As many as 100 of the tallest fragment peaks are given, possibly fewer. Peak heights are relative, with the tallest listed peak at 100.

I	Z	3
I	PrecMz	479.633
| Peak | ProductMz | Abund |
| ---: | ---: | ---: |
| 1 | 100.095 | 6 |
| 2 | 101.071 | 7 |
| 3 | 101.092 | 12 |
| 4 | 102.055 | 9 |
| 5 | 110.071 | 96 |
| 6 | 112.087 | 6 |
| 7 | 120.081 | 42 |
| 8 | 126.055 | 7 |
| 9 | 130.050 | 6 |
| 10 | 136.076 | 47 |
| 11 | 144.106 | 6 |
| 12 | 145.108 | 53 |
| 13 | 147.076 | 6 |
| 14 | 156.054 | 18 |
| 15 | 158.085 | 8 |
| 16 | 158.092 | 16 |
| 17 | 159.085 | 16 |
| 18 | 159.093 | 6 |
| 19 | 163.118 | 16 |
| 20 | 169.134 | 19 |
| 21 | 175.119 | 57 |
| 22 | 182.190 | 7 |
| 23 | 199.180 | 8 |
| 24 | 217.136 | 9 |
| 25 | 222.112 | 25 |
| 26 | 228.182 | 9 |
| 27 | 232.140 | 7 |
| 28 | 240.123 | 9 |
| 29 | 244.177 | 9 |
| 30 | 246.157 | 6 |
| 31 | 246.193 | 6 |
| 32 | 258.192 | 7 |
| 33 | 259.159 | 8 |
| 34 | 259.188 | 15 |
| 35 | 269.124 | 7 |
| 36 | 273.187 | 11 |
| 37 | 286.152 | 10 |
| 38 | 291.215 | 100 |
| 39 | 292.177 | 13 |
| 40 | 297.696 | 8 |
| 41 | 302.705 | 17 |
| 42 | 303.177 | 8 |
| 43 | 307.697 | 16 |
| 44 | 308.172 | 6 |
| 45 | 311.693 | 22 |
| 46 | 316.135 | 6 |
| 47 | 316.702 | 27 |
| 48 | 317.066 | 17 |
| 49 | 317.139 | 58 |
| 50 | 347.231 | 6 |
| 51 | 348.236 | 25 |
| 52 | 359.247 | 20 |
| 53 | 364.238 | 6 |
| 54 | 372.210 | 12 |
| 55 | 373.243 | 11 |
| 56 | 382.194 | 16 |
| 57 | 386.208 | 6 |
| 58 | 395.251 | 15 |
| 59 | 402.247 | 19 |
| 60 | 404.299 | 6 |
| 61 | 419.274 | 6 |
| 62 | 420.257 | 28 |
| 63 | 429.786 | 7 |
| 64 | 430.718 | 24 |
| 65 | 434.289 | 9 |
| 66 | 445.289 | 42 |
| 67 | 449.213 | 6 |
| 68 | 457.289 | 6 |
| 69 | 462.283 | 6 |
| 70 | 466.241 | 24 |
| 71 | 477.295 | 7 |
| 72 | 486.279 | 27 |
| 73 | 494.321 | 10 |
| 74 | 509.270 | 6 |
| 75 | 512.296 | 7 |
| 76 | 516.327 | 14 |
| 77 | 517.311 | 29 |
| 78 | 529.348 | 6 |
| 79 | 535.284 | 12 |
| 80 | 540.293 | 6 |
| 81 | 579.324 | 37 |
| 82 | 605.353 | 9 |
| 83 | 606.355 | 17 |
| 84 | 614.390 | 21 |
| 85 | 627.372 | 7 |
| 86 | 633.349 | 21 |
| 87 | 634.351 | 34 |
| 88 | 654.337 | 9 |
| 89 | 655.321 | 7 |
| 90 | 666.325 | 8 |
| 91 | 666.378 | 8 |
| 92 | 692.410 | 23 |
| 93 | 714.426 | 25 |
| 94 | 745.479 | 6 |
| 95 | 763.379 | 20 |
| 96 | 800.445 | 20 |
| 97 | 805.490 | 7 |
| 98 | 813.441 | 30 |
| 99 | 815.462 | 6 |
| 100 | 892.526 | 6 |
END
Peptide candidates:
1. [iTRAQ4plex]-K[iTRAQ4plex]GASLLLYQR | very strong, 99%
PTMs: an iTRAQ 4-plex tag on the N-terminus and an iTRAQ 4-plex tag on K1
Theoretical neutral mass: 1435.8755 Da
Bonds covered: 7 of 9
Source protein: SLIT-ROBO Rho GTPase-activating protein 2 (Srgap2, Q91Z67)
Precursor neutral mass: 1435.877 Da
Order taken from the database: K1-A3
Fragment matches:
y1	175.119
y2	303.177
y3	466.241
y4	579.324
y5	692.410
y6	805.490
y7	892.526
b3^2+	273.187
b4^2+	316.702
b5	745.479
b5^2+	373.243
b6^2+	429.786
y1-NH3	158.092
y2-NH3	286.152
y3-NH3	449.213
b4-H2O	614.390
b4-H2O^2+	307.697
b5-H2O^2+	364.238
imm Q	101.071
imm R-NH3	112.087
imm Y	136.076
whole tag	145.108

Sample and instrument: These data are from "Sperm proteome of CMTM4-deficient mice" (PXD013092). Sample from Mus musculus. Conditions of this sample: material: sperm; itraq mix: Cmtm4 knockout and wild type. Enzymatic digestion was performed using trypsin. The instrument was Q Exactive.